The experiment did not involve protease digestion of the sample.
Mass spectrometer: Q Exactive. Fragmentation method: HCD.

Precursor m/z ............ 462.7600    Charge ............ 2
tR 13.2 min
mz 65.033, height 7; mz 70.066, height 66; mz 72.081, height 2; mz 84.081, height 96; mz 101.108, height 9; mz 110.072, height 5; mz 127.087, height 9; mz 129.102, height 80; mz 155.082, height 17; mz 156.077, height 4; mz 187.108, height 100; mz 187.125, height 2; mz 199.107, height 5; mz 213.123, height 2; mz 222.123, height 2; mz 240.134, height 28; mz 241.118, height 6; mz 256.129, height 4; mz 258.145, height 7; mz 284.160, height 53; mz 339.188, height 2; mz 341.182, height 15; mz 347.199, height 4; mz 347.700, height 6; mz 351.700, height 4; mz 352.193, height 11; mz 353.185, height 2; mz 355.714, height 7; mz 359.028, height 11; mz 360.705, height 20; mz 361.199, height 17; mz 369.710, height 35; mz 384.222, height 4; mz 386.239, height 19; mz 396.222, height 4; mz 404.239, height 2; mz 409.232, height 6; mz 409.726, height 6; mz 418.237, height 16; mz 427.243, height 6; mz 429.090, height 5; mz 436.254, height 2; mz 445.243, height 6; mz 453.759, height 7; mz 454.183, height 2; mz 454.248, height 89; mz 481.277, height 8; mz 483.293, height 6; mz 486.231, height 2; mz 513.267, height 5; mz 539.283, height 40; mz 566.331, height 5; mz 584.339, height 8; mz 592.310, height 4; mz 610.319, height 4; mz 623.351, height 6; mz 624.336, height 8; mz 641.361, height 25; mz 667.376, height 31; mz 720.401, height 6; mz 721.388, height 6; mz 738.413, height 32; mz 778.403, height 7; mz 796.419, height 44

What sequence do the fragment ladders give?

From precursor m/z 462.7600 and charge 2+, the neutral mass comes to 923.505 Da.

y ladder, read from the C-terminal end, beginning with water plus a proton (19.018):
y2 187.108: +168.090 = a gap that could be A + P
y3 284.160: +97.052 = P
y4 341.182: +57.022 = G
y6 539.283: +198.101 = a gap that could be P + T
y7 667.376: +128.093 = K
y8 796.419: +129.043 = E
What is left from the last y ion to MH+: 128.09 = K

b series from the N-terminal end, starting value H+ (1.007):
b2 258.145: +257.138 = a gap that could be E + K, or R + T
b3 386.239: +128.094 = K
b4 483.293: +97.054 = P
b5 584.339: +101.046 = T
b6 641.361: +57.022 = G
b7 738.413: +97.052 = P
From the end of the b ladder to the whole peptide (MH+, less water): 168.09 = a gap that could be A + P

From these steps alone: KEKPTGP<168.090>.

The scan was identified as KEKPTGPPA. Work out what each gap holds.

PA accounts for the 168.090 gap (calc. 168.090).
Peptide mass: 923.508 Da (calculated).

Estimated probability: 99%
Explained peaks:
ion	m/z
y2	187.108
y3	284.160
y4	341.182
y6	539.283
y7	667.376
y8	796.419
b2	258.145
b3	386.239
b4	483.293
b5	584.339
b6	641.361
b7	738.413
b7²⁺	369.710
b8²⁺	418.237
y8-H2O	778.403
b2-H2O	240.134
b2-NH3	241.118
b5-H2O	566.331
b6-H2O	623.351
b6-NH3	624.336
b7-H2O	720.401
b7-NH3	721.388
b7-H2O²⁺	360.705
b7-NH3²⁺	361.199
b8-H2O²⁺	409.232
b8-NH3²⁺	409.726
a1	101.108
prec-H2O²⁺	453.759
prec-NH3²⁺	454.248
internal GP-CO	127.087
internal GP	155.082
internal PT	199.107
internal PTG	256.129
internal KPTG	384.222
P immonium	70.066
K-NH3 immonium	84.081